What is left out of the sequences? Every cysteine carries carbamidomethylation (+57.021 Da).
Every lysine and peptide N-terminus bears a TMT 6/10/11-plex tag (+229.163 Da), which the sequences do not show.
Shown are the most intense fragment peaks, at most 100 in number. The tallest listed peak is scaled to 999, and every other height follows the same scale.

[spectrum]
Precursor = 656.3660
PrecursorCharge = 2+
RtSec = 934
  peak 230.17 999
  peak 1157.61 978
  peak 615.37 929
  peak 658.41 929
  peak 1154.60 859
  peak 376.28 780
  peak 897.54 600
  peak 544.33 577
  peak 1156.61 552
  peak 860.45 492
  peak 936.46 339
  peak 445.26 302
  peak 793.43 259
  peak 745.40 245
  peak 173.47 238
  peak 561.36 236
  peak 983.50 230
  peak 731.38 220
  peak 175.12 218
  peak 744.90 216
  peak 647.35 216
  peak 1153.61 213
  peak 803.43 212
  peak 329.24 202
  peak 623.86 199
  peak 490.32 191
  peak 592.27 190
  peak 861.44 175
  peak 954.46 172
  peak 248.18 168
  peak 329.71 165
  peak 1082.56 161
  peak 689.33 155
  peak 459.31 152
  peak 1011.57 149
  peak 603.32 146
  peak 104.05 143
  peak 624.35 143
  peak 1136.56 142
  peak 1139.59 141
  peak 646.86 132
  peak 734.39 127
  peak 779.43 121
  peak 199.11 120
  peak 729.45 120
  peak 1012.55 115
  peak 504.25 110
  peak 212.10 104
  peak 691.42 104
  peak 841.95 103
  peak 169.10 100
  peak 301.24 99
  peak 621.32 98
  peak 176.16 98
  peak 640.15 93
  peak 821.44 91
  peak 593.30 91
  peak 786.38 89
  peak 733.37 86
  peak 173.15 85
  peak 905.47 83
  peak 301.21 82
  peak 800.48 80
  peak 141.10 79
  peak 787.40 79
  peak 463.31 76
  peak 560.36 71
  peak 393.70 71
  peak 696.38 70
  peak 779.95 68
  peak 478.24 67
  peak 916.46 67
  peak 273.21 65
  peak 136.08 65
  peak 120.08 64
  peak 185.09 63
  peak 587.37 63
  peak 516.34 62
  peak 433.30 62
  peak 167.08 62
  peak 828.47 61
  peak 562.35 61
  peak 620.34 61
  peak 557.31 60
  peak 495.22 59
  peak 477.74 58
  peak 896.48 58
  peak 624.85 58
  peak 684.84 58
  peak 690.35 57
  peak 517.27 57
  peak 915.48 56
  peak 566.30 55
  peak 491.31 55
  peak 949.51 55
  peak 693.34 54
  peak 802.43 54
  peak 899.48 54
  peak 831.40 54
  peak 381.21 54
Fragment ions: y1 +K 376.28, y2 +D 491.31, y4 +LS 691.42, y6 +M(+31.99)E 983.50, b1 +V 329.24, b3 +M(+31.99)E 621.32, b4 +L 734.39, b5 +S 821.44, b6 +D 936.46, b5-H2O 803.43, a1 301.24, a5 793.43, precursor-H2O++ 647.35, immonium M 104.05, whole tag 230.17
Assignment: VM(+31.99)ELSDK, outside chance

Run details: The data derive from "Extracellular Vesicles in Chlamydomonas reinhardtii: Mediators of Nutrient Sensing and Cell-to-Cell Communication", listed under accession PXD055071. organism=Chlamydomonas reinhardtii. The sample was digested using trypsin. The mass spectrometer used was Orbitrap Fusion, with HCD as the fragmentation method.